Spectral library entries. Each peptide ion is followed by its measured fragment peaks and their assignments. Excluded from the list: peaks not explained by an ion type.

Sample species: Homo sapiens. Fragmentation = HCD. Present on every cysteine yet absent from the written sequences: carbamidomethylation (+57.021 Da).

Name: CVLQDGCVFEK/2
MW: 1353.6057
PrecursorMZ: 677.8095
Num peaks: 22
101.071 53 Q immonium
120.081 77 F immonium
129.102 76 y1-H2O
130.086 51 y1-NH3
133.043 142 a1
147.113 109 y1
232.111 999 a2
242.149 80 internal-LQ
258.144 50 y2-H2O
260.105 452 b2
276.154 42 y2
317.126 22 internal-GCV
333.085 28 internal-DGC
373.184 85 b3
423.224 87 y3
522.292 36 y4
739.335 111 y6
854.366 166 y7
964.412 27 y8-H2O
965.403 111 y8-NH3
982.419 92 y8
1095.511 242 y9
Match confidence: almost certain

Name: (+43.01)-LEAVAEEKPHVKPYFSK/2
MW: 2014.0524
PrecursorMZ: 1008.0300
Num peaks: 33
147.113 60 y1
157.097 202 b1
201.086 43 internal-EA
234.144 63 y2
235.118 67 internal-PH
261.123 66 internal-PY
286.139 645 b2
300.156 37 internal-EAV
329.182 35 a3
334.188 48 internal-PHV
357.176 999 b3
363.205 31 y3-H2O
371.191 36 internal-EAVA
381.213 177 y3
408.192 41 internal-PYF
456.245 438 b4
462.281 65 internal-KPHV
527.283 189 b5
641.329 768 y5
769.431 231 y6
780.415 76 y13(2+)
865.466 43 y15(2+)
929.996 57 y16(2+)
999.522 162 p-NH3(2+)
1005.549 48 y8
1102.603 518 y9
1147.570 38 b10
1230.705 72 y10
1342.701 45 y11-NH3
1359.731 76 y11
1488.786 143 y12
1559.825 298 y13
1658.903 53 y14
Match confidence: almost certain